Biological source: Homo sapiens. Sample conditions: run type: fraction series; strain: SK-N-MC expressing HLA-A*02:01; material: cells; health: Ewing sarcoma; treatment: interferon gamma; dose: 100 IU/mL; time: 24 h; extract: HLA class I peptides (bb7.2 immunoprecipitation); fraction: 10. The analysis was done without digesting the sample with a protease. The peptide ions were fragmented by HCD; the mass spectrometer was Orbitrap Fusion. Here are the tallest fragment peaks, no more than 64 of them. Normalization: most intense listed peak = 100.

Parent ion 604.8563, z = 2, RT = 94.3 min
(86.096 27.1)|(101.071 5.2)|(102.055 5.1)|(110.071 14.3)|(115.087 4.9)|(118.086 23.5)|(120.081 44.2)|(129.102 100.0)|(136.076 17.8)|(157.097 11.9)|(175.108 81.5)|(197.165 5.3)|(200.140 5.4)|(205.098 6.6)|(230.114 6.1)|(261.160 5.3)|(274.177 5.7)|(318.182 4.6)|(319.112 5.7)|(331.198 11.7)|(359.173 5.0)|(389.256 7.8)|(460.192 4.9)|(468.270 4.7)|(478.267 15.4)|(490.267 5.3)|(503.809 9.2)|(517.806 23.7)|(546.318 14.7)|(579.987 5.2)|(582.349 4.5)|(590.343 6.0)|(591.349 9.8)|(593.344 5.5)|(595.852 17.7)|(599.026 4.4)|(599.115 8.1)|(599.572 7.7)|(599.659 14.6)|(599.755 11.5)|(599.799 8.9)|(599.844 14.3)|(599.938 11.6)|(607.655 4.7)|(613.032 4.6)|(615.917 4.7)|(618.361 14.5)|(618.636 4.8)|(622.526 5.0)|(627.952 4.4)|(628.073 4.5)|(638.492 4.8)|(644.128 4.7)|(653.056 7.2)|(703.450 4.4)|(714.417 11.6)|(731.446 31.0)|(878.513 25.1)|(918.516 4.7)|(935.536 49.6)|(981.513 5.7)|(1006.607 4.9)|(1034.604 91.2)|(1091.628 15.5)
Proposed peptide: KLFTQIFGVGV
Conf.: confident
Lower-ranked matches: none
Mods: none | Molecular formula: C59H93N13O14 | Theoretical neutral mass: 1207.6965 Da | Mass error: +1.3 ppm | Share of listed intensity explained: 64% | Bonds covered: 7 of 10 | Protein match: DNA-directed DNA/RNA polymerase mu (POLM, Q9NP87) | Residues: 238-248 | Precursor neutral mass: 1207.698 Da | Residues whose order the peaks leave open: K1-F3, T4-Q5
Peak annotations: y1 at 118.09, y2 at 175.11, y3 at 274.18, y4 at 331.20, y5 at 478.27, y6 at 591.35, b3 at 389.26, b5 at 618.36, b6 at 731.45, b7 at 878.51, b8 at 935.54, b8++ at 468.27, b9 at 1034.60, b9++ at 517.81, b10 at 1091.63, b10++ at 546.32, y2-H2O at 157.10, b6-NH3 at 714.42, b8-NH3 at 918.52, a6 at 703.45, a9 at 1006.61, prec-H2O++ at 595.85, internal FG at 205.10, internal TQ at 230.11, internal LF at 261.16, internal IFG at 318.18, internal LFTQ at 490.27, imm. L/I at 86.10, imm. Q at 101.07, imm. F at 120.08